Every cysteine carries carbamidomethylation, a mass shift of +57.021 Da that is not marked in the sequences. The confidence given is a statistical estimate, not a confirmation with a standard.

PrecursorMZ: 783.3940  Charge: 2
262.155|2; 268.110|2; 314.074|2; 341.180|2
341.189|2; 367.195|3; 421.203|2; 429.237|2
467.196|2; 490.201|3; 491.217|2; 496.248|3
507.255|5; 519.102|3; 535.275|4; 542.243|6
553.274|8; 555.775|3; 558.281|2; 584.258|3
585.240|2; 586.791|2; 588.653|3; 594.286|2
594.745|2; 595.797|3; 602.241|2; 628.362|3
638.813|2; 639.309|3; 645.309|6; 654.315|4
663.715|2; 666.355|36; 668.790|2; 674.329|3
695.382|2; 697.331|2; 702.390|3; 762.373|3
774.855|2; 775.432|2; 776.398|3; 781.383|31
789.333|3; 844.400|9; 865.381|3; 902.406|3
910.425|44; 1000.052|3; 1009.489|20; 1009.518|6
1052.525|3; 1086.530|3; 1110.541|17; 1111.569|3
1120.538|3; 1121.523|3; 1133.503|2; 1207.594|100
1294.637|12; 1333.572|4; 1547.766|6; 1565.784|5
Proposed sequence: LSASPTVEDLGYASR [firm, 99%]
PTMs: none; Chemical formula: C67H108N18O25; Explained intensity: 67%; Bond coverage: 9 of 14; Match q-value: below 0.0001; Precursor neutral mass: 1564.773 Da
Peak annotations:
m/z 496.248: y4
m/z 553.274: y5
m/z 666.355: y6
m/z 781.383: y7
m/z 910.425: y8
m/z 1009.489: y9
m/z 1110.541: y10
m/z 555.775: y10^2
m/z 1207.594: y11
m/z 1294.637: y12
m/z 638.813: y12-H2O^2
m/z 639.309: y12-NH3^2
m/z 674.329: y13-H2O^2
m/z 341.180: b4-H2O
m/z 1052.525: b11-H2O
m/z 1565.784: p
m/z 542.243: int(PTVED)

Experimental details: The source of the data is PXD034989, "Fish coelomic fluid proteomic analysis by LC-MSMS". For digestion, trypsin was used. Note that the instrument was timsTOF Pro.